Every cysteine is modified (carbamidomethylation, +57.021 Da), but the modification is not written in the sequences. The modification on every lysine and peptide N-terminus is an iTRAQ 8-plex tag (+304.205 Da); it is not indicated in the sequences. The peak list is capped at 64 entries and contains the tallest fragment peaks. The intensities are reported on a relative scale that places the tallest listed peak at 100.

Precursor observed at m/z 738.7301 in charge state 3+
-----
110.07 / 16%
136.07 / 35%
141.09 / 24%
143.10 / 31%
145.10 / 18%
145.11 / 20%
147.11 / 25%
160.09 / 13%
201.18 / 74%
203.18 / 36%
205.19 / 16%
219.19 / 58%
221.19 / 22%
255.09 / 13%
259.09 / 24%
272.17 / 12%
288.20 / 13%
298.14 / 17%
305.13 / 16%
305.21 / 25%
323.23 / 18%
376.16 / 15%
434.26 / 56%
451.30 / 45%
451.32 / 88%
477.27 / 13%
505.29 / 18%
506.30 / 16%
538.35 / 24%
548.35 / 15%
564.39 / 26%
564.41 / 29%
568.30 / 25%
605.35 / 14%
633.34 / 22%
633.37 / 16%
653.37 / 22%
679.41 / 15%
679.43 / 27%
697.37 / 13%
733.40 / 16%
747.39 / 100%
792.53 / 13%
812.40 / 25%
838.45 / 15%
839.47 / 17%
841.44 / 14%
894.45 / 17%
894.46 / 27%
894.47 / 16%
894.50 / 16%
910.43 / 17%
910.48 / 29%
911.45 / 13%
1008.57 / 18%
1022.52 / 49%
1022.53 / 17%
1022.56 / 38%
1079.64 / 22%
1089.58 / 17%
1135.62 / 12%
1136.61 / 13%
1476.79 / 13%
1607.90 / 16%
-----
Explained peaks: b4 at 747.39, y1 at 451.32, b1 at 434.26, b6 at 1022.52, y2 at 564.41, y3 at 679.43, b5 at 894.46, intact tag at 305.21, y7 at 1079.64, b3 at 633.34, y6 at 1008.57, b2 at 505.29, a3 at 605.35, b7 at 1135.62
Ranking:
1. EAQNFQLASELDLK - confident
PTMs: only the fixed ones
Calculated mass: 2213.2153 Da
Intensity explained: 32%
Precursor neutral mass: 2213.168 Da

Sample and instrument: The analysed material came from Arachis hypogaea. Sample details: run type: fraction series; material: shell; extract: high-pH reversed-phase peptide fraction; itraq channels: mixed treatment conditions. Digestion of the proteins employed trypsin. Note that the instrument was TripleTOF 5600.